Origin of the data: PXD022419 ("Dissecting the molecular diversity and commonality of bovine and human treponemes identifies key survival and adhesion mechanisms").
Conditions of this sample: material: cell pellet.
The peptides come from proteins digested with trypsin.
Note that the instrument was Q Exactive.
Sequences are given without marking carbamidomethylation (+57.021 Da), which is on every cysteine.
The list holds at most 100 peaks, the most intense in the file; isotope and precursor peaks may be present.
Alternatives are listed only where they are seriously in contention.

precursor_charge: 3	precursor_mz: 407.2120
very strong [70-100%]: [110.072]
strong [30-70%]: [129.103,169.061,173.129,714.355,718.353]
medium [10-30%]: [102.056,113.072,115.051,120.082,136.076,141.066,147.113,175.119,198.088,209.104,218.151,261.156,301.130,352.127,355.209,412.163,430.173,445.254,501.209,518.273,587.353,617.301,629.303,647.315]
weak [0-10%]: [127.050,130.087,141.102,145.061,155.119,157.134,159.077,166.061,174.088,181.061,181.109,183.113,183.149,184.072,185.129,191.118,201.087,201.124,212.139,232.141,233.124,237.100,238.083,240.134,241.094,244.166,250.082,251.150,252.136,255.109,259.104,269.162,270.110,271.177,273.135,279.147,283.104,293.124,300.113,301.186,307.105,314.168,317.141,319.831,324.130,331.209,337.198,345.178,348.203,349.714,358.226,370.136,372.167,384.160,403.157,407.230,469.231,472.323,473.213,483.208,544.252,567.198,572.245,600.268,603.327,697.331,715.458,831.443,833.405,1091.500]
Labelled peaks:
y1	175.119
y2	232.141
y3	331.209
y4	445.254
y6	617.301
y7	714.355
b2	159.077
b6	603.327
y7-NH3	697.331
y8-H2O	833.405
b2-H2O	141.066
internal PGD	270.110
internal PIH	348.203
imm(H)	110.072
Peptide: GTPIHPGDNVGR, 0.99
PTMs: none; Elemental formula: C51H82N18O17; Precursor mass error: +3.0 ppm; Intensity explained: 22%; Bond coverage: 7 of 11; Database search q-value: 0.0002; Protein match: Large ribosomal subunit protein bL27 (rpmA, A0AA87NSS1); Residues: 42-53